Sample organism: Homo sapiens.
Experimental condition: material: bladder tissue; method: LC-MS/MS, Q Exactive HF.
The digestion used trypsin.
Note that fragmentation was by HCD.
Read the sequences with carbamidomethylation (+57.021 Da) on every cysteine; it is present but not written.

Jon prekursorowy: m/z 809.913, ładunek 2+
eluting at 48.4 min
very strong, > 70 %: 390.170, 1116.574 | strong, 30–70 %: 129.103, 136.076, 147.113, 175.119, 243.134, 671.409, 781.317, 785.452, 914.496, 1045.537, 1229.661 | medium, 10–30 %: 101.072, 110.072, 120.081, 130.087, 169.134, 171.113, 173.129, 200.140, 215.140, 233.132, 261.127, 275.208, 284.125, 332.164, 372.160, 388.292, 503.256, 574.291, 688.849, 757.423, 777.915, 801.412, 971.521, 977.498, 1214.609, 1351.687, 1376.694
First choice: LEM[Oxidation]IAMENPADLKK [99%]
Chemical formula: C69H119N17O23S2; Calculated monoisotopic mass: 1617.8106 Da; Explained intensity: 67%; Bond coverage: 10 of 13; Precursor neutral mass: 1617.811 Da; Residues whose order the peaks leave open: L1-E2, P9-D11
Labelled peaks: y1-H2O at 129.103 | y1-NH3 at 130.087 | y1 at 147.113 | a2 at 215.140 | M[Oxidation]I-CO internal at 233.132 | b2 at 243.134 | M[Oxidation]I internal at 261.127 | y2 at 275.208 | PAD internal at 284.125 | M[Oxidation]IA internal at 332.164 | b3-H2O at 372.160 | y3 at 388.292 | b3 at 390.170 | b4 at 503.256 | b5 at 574.291 | y6 at 671.409 | y12(2+) at 688.849 | prec-CH4SO(2+) at 777.915 | y7 at 785.452 | y8 at 914.496 | y9 at 1045.537 | y10 at 1116.574 | y11 at 1229.661 | y12 at 1376.694